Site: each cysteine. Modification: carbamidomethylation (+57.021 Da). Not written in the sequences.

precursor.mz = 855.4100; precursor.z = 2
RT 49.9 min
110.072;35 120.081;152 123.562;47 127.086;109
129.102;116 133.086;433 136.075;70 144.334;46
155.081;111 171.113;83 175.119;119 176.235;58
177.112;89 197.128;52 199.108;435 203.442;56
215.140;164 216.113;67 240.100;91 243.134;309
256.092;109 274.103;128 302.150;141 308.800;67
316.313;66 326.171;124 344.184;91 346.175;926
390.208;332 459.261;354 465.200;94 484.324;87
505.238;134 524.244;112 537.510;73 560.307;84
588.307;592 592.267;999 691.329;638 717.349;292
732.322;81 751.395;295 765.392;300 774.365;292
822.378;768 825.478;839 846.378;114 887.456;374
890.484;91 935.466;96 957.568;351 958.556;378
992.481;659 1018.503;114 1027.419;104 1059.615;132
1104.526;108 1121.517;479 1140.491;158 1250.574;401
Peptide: [Acetyl]-TGFLEQGLMVSDTNR (confidence 98%)
Formula: C72H116N20O26S
Theoretical neutral mass: 1708.8090 Da
Share of listed intensity explained: 27%
Source protein: Cyclic nucleotide-gated channel alpha-3 (CNGA3, Q16281)
Precursor neutral mass: 1708.805 Da
Residues the ladder does not order: T1-Q6, T13-N14
Fragment annotation: 120.081 [immonium F], 175.119 [y1], 390.208 [y3], 505.238 [y4], 592.267 [y5], 691.329 [y6], 822.378 [y7], 935.466 [y8], 992.481 [y9]

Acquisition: The sample analysed here came from Homo sapiens. Protein cleavage by trypsin. Note that fragmentation was by HCD.